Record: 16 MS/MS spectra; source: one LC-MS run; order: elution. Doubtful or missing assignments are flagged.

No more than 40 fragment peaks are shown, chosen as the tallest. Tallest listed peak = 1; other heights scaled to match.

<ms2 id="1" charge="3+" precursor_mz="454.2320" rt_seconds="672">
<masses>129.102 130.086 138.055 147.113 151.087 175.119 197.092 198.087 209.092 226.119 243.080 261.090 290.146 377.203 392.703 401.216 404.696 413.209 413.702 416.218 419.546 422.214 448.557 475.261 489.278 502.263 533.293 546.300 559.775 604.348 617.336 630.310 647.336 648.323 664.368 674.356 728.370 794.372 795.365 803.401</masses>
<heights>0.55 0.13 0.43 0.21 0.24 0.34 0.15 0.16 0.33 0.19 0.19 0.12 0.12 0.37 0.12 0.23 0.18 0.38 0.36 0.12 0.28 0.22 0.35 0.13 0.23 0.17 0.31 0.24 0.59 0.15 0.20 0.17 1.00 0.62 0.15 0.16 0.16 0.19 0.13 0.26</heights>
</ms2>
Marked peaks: y1 at 175.119 | b2-NH3 at 226.119 | y2 at 290.146 | y10+++ at 416.218 | precursor-NH3+++ at 448.557 | y3 at 475.261 | y8++ at 502.263 | y4 at 546.300 | y9++ at 559.775 | y5 at 674.356 | y6 at 803.401
Likeliest peptide: NKDSIEQAK[+57.0215]DR, probability 0.80

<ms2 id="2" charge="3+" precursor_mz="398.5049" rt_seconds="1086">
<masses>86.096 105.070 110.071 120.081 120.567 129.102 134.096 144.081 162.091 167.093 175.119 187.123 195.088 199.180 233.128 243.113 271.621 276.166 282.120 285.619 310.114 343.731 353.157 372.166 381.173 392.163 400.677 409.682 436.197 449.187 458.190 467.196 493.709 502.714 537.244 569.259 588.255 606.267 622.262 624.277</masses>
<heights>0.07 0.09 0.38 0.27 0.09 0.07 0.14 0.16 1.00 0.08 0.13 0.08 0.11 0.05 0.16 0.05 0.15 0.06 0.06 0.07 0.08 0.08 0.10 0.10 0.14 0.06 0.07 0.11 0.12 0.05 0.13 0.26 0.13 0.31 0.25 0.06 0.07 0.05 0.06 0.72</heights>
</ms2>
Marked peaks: imm H at 110.071 | imm F at 120.081 | a1 at 162.091 | int GH-CO at 167.093 | y1 at 175.119 | int GH at 195.088 | a2 at 233.128 | b2-H2O at 243.113 | y2 at 276.166 | int GHS at 282.120 | b5++ at 285.619 | int DGH at 310.114 | y6-H2O++ at 372.166 | y6++ at 381.173 | y7-H2O++ at 400.677 | y7++ at 409.682 | y3 at 436.197 | y8-H2O++ at 458.190 | y8++ at 467.196 | y9-H2O++ at 493.709 | y9++ at 502.714 | y4 at 537.244 | y5-H2O at 606.267 | y5 at 624.277
Likeliest peptide: [+42.0106]-FADGHSTC[+57.0215]TR, probability 0.90
Bond coverage: 9 of 9
Source protein: Mitotic chromosome and X-chromosome-associated protein mix-1 (mix-1, Q09591)
Residues: 1176-1185

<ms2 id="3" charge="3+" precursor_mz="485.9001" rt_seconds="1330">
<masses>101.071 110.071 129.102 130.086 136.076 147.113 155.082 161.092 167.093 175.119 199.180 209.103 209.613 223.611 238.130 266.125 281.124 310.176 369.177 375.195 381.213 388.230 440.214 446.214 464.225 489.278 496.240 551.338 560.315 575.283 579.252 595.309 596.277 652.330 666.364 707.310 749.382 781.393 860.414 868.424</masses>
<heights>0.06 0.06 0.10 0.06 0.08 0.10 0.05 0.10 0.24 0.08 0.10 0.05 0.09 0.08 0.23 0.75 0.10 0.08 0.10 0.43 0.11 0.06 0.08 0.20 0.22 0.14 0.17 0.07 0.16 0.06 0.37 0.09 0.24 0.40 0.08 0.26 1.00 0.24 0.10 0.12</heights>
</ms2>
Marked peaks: imm Q at 101.071 | imm H at 110.071 | y1-H2O at 129.102 | y1-NH3 at 130.086 | imm Y at 136.076 | y1 at 147.113 | int PG at 155.082 | a1 at 167.093 | b4-H2O++ at 223.611 | a2 at 238.130 | b2 at 266.125 | b5-H2O++ at 281.124 | y2 at 310.176 | int PGVD at 369.177 | y7++ at 375.195 | y3 at 381.213 | int PGVDA at 440.214 | b4-H2O at 446.214 | b4 at 464.225 | y4 at 496.240 | b5 at 579.252 | y5 at 595.309 | y6 at 652.330 | b6 at 707.310 | y7 at 749.382 | y8-NH3 at 860.414
Likeliest peptide: [+57.0215]-HAPTDQPGVDAYK, probability 0.35 or H[+57.0215]APTDQPGVDAYK, probability 0.35
The fragments leave the site open.

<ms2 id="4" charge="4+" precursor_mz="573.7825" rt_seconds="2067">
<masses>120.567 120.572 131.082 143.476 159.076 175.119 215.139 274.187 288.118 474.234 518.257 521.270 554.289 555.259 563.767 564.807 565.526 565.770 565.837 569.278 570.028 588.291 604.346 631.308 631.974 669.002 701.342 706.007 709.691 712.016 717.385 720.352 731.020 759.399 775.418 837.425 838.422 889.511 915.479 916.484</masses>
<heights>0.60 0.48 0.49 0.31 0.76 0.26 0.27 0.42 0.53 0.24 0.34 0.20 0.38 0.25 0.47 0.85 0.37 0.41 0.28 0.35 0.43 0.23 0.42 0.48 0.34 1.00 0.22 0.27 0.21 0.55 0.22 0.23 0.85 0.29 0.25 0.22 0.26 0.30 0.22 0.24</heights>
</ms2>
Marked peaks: a2 at 131.082 | b2 at 159.076 | y1 at 175.119 | y2 at 274.187 | b3 at 288.118 | y4 at 518.257 | precursor-H2O++++ at 569.278 | y14+++ at 588.291 | y15+++ at 631.308 | y16+++ at 669.002 | y17+++ at 712.016 | y6 at 717.385 | y18+++ at 731.020
Likeliest peptide: TGELEENK[+57.0215]DIM[+15.9949]LEAKDEVR, probability 0.25 or TGELEENKD[+57.0215]IM[+15.9949]LEAKDEVR, probability 0.10 or TGELE[+57.0215]ENKDIM[+15.9949]LEAKDEVR, probability 0.10 or TGELEE[+57.0215]NKDIM[+15.9949]LEAKDEVR, probability 0.10
The fragments leave the site open.

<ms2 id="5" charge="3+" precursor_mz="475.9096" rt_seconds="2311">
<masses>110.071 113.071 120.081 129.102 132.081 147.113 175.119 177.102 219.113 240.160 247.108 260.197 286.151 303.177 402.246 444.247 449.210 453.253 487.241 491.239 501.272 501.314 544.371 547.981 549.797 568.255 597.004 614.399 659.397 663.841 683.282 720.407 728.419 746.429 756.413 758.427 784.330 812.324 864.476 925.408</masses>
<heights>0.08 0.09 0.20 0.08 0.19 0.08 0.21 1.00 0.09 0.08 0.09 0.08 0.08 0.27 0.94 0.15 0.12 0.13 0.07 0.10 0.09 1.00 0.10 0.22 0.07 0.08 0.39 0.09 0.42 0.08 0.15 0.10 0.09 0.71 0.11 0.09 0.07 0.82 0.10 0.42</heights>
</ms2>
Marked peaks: imm H at 110.071 | y1 at 175.119 | y2-NH3 at 286.151 | y2 at 303.177 | y3 at 402.246 | y4 at 501.314 | b5 at 568.255 | y5 at 614.399 | b6 at 683.282 | a7 at 784.330 | b7 at 812.324 | b8 at 925.408
Likeliest peptide: GMEHLDEIVVQR, probability 0.99
Bond coverage: 7 of 11
Source protein: Mitotic chromosome and X-chromosome-associated protein mix-1 (mix-1, Q09591)
Residues: 90-101

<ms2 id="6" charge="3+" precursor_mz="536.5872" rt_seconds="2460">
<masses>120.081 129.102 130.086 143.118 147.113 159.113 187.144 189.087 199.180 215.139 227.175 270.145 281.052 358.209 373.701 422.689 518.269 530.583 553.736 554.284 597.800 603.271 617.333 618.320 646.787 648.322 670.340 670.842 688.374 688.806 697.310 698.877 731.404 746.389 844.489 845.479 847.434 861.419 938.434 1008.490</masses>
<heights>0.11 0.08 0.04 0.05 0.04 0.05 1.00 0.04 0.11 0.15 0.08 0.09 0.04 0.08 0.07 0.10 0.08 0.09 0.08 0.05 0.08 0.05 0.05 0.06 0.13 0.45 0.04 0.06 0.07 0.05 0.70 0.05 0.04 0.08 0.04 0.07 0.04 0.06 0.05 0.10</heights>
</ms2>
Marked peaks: imm F at 120.081 | y1-H2O at 129.102 | y1-NH3 at 130.086 | y1 at 147.113 | a2 at 187.144 | int TS at 189.087 | b2 at 215.139 | y3 at 358.209 | y6-H3PO4++ at 373.701 | y6++ at 422.689 | precursor-H2O+++ at 530.583 | y8++ at 553.736 | y9-H3PO4++ at 554.284 | y10-H3PO4++ at 597.800 | y9++ at 603.271 | y10++ at 646.787 | y11-H3PO4++ at 648.322 | y11++ at 697.310 | y6-H3PO4 at 746.389 | y7-H3PO4 at 861.419 | y8-H3PO4 at 1008.490
Likeliest peptide: TLTSVFDYRS[+79.9663]PNK, probability 0.99
Bond coverage: 7 of 12
Source protein: Condensin complex subunit dpy-26 (dpy-26, G5EGE9)
Residues: 1068-1080

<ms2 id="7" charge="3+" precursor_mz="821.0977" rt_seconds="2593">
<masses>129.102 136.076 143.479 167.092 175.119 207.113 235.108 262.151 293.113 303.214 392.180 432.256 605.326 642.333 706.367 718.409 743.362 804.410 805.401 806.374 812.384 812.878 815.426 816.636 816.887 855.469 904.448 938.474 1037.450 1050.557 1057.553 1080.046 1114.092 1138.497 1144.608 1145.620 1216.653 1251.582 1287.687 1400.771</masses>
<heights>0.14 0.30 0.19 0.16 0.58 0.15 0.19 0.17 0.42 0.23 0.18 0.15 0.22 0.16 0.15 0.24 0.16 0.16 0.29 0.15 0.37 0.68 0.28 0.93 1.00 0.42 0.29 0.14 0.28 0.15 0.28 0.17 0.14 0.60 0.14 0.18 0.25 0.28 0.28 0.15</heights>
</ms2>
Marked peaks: none
Likeliest peptide: no reliable match

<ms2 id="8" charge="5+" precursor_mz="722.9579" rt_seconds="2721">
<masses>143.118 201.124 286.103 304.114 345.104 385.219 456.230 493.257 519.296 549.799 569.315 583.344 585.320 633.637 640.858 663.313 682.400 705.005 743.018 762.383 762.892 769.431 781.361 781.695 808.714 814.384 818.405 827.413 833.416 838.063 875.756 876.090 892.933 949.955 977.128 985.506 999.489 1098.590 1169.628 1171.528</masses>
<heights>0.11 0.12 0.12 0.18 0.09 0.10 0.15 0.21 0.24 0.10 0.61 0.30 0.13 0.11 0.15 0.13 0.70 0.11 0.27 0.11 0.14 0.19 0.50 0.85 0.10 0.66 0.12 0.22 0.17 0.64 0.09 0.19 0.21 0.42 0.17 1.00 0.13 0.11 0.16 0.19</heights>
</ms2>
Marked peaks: int IS at 201.124 | int STD-H2O at 286.103 | int STD at 304.114 | int DND at 345.104 | b7++ at 385.219 | b4 at 456.230 | b9++ at 493.257 | y10++ at 519.296 | b10++ at 549.799 | b5 at 569.315 | y11++ at 583.344 | b11++ at 585.320 | y17+++ at 633.637 | y12++ at 640.858 | b6 at 682.400 | y19+++ at 705.005 | y20+++ at 743.018 | y14++ at 762.892 | b7 at 769.431 | y21+++ at 781.361 | y21+++ M+1 at 781.695 | y22+++ at 814.384 | y15-H2O++ at 818.405 | y15++ at 827.413 | y23+++ at 838.063 | y24+++ at 875.756 | y24+++ M+1 at 876.090 | y16++ at 892.933 | y17++ at 949.955 | b9 at 985.506 | y18++ at 999.489 | b10 at 1098.590 | b11 at 1169.628 | y21++ at 1171.528
Likeliest peptide: RNANLISTDIAVDNDVNMEEDDKPGPSRPATVR with an M+1 precursor, probability 0.98
Bond coverage: 18 of 32
Source protein: Condensin complex subunit capg-1 (capg-1, G5EFJ4)
Residues: 1054-1086

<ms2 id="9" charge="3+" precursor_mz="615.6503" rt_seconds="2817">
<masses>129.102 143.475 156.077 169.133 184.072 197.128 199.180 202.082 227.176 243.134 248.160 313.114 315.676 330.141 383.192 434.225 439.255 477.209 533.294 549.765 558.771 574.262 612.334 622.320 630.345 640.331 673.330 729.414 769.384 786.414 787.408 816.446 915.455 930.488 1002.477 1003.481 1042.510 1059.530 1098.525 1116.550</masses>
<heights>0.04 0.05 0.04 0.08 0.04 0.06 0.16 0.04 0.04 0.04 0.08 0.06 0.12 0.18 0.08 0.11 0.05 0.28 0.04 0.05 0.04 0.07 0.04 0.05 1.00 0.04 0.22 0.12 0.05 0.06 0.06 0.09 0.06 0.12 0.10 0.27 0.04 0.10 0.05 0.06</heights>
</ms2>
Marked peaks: y1-H2O at 129.102 | int PV-CO at 169.133 | b2-H2O at 184.072 | int PV at 197.128 | b2 at 202.082 | int IE at 243.134 | y2 at 248.160 | b3-NH3 at 313.114 | y6++ at 315.676 | b3 at 330.141 | int PVGE at 383.192 | y4 at 434.225 | int PVIE at 439.255 | b4 at 477.209 | y5 at 533.294 | b5 at 574.262 | y6-H2O at 612.334 | y6 at 630.345 | int PVIENS at 640.331 | b6 at 673.330 | y7 at 729.414 | b7-NH3 at 769.384 | b7 at 786.414 | y8 at 816.446 | b8 at 915.455 | y9 at 930.488 | y10-NH3 at 1042.510 | y10 at 1059.530 | b10-H2O at 1098.525
Likeliest peptide: [+57.0215]-SGQFPVIENSVPVGETK, probability 0.70

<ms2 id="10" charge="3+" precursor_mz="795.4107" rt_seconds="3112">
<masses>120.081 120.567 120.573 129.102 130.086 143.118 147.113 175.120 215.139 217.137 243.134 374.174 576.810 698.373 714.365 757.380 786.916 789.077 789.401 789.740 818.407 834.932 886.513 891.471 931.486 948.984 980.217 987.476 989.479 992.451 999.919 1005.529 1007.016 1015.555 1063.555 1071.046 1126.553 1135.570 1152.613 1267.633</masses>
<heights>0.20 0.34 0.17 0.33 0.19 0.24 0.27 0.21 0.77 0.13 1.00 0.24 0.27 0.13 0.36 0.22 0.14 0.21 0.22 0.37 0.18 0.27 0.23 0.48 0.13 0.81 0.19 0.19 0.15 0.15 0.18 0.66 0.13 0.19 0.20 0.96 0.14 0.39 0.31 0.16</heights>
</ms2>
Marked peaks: y1-H2O at 129.102 | y1-NH3 at 130.086 | y1 at 147.113 | a2 at 215.139 | b2 at 243.134 | b3 at 374.174 | y10++ at 576.810 | y12++ at 698.373 | y18+++ at 714.365 | y19+++ at 757.380 | precursor-H2O+++ at 789.077 | precursor-NH3+++ at 789.401 | precursor-NH3+++ M+1 at 789.740 | y14++ at 834.932 | y8 at 886.513 | y15++ at 891.471 | y16++ at 948.984 | y17++ at 1005.529 | y9 at 1015.555 | y18++ at 1071.046 | y19-H2O++ at 1126.553 | y19++ at 1135.570 | y10 at 1152.613 | y11 at 1267.633
Likeliest peptide: IEMLDLC[+57.0215]LKDHEVNIRDAAK with an M+1 precursor, probability 0.99
Bond coverage: 12 of 19
Source protein: Condensin complex subunit capg-1 (capg-1, G5EFJ4)
Residues: 341-360

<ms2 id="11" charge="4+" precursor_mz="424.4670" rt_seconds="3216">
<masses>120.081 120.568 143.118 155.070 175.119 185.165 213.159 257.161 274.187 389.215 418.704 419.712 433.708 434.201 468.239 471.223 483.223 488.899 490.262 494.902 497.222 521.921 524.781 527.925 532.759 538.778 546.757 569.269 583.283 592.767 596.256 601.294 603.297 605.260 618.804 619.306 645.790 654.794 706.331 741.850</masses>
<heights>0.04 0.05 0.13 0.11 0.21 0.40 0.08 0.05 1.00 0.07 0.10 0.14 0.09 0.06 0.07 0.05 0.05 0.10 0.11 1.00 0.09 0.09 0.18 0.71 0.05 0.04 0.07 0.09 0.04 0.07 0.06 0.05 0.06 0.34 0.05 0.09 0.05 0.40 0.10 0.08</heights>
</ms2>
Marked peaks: y1 at 175.119 | a2 at 185.165 | b2 at 213.159 | y2-NH3 at 257.161 | y2 at 274.187 | y3 at 389.215 | y7++ at 434.201 | y4 at 490.262 | y10++ at 592.767 | y12++ at 706.331 | y13++ at 741.850
Likeliest peptide: LVAVQSMVPLETDVR with a calcium ion in place of two protons (+37.947 Da) (unlocalised), probability 0.90
Source protein: Condensin complex subunit capg-1 (capg-1, G5EFJ4)
Residues: 292-306

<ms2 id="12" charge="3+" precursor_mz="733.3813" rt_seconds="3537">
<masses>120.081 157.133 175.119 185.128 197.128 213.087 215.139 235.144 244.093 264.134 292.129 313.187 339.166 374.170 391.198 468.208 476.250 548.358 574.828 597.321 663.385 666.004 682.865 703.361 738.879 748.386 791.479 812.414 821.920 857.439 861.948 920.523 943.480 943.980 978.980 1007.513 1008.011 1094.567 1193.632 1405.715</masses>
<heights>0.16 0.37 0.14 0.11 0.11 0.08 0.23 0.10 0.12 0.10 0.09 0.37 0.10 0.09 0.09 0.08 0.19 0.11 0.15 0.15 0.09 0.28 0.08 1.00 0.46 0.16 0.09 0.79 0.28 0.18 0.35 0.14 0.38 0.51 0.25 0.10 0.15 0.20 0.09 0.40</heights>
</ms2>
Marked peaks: none
Likeliest peptide: not identified

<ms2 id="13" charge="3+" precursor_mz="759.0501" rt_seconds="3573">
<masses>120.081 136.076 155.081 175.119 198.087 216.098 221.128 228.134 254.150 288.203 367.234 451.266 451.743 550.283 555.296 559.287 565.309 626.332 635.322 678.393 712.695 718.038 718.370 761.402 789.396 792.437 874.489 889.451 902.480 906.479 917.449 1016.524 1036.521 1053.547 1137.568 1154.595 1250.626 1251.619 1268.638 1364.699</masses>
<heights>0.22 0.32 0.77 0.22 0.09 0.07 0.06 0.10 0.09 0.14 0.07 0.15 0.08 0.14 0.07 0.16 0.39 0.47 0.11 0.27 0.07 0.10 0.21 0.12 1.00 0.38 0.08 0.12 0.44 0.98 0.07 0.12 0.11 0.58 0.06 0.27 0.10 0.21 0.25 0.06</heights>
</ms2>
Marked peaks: imm F at 120.081 | imm Y at 136.076 | y1 at 175.119 | int NT-H2O at 198.087 | int NT at 216.098 | int LN at 228.134 | y2 at 288.203 | y3 at 451.266 | y4 at 565.309 | y5 at 678.393 | y6 at 792.437 | y7-NH3 at 889.451 | y7 at 906.479 | y8-NH3 at 1036.521 | y8 at 1053.547 | y9-NH3 at 1137.568 | y9 at 1154.595 | y10-H2O at 1250.626 | y10-NH3 at 1251.619 | y10 at 1268.638 | y11-NH3 at 1364.699
Likeliest peptide: [+57.0215]-AMVIGMAYLNTFNNLNYLR, probability 0.30 or AMVIGM[+57.0215]AYLNTFNNLNYLR, probability 0.15 or AM[+57.0215]VIGMAYLNTFNNLNYLR, probability 0.10
The fragments leave the site open.

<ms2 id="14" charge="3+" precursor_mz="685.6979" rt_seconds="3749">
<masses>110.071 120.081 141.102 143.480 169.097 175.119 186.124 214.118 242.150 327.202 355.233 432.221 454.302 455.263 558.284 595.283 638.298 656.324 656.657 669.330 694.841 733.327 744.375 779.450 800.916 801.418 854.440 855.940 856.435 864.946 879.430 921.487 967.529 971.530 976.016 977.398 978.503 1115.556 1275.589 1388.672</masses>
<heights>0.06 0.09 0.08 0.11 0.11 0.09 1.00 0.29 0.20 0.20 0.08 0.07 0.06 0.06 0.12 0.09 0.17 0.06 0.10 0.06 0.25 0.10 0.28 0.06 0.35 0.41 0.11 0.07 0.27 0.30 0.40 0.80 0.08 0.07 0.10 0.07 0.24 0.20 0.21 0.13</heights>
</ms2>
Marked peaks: imm H at 110.071 | y1 at 175.119 | a2 at 186.124 | b2 at 214.118 | int LQ at 242.150 | b3 at 327.202 | int LQL at 355.233 | y4 at 432.221 | int VLQL at 454.302 | b4 at 455.263 | y10++ at 558.284 | y5 at 595.283 | y11++ at 638.298 | y12++ at 694.841 | y13++ at 744.375 | y14++ at 800.916 | y14++ M+1 at 801.418 | y15-H2O++ at 855.940 | y15-NH3++ at 856.435 | y15++ at 864.946 | y8 at 879.430 | y16++ at 921.487 | y9 at 978.503 | y10 at 1115.556 | y11 at 1275.589 | y12 at 1388.672
Likeliest peptide: NVLQLVIC[+57.0215]HVGNLYAGER, probability 0.75

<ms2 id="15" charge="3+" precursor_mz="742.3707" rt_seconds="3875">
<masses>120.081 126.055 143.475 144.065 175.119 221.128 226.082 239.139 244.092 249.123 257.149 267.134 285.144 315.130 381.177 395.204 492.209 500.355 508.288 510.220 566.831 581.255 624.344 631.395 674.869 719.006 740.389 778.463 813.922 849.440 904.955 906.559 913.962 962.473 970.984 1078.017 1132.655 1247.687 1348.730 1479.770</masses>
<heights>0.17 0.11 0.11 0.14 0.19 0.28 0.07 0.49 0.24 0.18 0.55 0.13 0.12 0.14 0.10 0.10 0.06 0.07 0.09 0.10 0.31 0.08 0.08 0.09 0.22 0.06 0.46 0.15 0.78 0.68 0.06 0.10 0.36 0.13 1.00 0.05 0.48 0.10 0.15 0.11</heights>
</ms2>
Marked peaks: imm F at 120.081 | a1 at 144.065 | y1 at 175.119 | int NE-H2O at 226.082 | int NE at 244.092 | a2 at 257.149 | b2-H2O at 267.134 | b2 at 285.144 | int NEA at 315.130 | b3-H2O at 381.177 | y4 at 500.355 | b4-H2O at 510.220 | y9++ at 566.831 | b5-H2O at 581.255 | y10++ at 624.344 | y5 at 631.395 | y11++ at 674.869 | y12++ at 740.389 | y6 at 778.463 | y13++ at 813.922 | y14++ at 849.440 | y15-H2O++ at 904.955 | y7 at 906.559 | y15++ at 913.962 | y16-NH3++ at 962.473 | y16++ at 970.984 | y9 at 1132.655 | y10 at 1247.687 | y11 at 1348.730 | y12 at 1479.770
Likeliest peptide: [+42.0106]-EINEAFMTDPEKFMLLVR, probability 0.35

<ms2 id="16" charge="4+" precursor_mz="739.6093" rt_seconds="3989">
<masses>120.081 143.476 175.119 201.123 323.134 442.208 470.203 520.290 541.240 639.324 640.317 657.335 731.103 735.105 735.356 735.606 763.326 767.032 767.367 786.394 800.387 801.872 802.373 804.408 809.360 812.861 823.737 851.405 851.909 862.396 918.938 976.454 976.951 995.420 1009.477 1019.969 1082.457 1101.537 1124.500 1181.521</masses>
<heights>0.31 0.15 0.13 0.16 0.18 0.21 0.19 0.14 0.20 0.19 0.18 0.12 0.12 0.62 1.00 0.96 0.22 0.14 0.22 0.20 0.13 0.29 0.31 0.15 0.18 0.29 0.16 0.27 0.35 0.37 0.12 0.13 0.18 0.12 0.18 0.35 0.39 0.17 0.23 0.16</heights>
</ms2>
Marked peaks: none
Likeliest peptide: no confident match

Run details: Source species: Caenorhabditis elegans. Sample details: treatment: BS3 cross-linking; dose: 0.5 mM BS3; extract: in-gel trypsin digest of cross-linked bands. Proteolysis: trypsin. Data acquired on Orbitrap Ascend.